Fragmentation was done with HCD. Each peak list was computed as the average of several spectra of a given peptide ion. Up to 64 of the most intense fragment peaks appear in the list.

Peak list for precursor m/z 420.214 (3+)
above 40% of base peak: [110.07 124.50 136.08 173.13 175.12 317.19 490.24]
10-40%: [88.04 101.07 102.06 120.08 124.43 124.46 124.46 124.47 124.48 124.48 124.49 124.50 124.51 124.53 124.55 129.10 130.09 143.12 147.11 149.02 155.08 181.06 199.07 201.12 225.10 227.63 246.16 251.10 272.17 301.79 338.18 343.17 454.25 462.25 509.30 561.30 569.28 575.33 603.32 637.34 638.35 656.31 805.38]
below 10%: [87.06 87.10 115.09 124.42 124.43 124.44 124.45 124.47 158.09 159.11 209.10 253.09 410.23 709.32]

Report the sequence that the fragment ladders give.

A neutral mass of 1257.620 Da follows from the precursor at m/z 420.214 with charge 3+.

y-ion series, C-terminus onward, starting at 19.018 (water plus a proton):
y1 175.12: +156.10 = R
y2 246.16: +71.04 = A
y3 317.19: +71.03 = A
y4 454.25: +137.06 = H
y5 569.28: +115.03 = D
y6 656.31: +87.03 = S
Gap from the last y ion to MH+: 602.32 = a gap, left open

b ions, from the N-terminus, starting at a proton (1.007):
b(n) 343.17: +342.16 = a gap (could be R + W, in either order)
b(n) 490.24: +147.07 = F
b(n) 603.32: +113.08 = L/I
b(n) 805.38: +202.06 = a gap (could be A + M, or C + V, or D + S, in either order)

From these steps alone: [gap 342.16]FLSDHAAR. Mass does not tell L from I, so L stands for either.

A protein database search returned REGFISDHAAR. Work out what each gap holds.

342.16 Da is REG, whose residues add up to 342.165.
Total: 1257.621 Da calculated, 1257.620 Da from the precursor.

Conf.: 99%
Identified fragments: 175.12: y1; 246.16: y2; 317.19: y3; 454.25: y4; 227.63: y4²⁺; 569.28: y5; 656.31: y6; 343.17: b3; 490.24: b4; 603.32: b5; 805.38: b7; 158.09: y1-NH3; 462.25: a4; 575.33: a5; 88.04: immonium D; 102.06: immonium E; 110.07: immonium H; 120.08: immonium F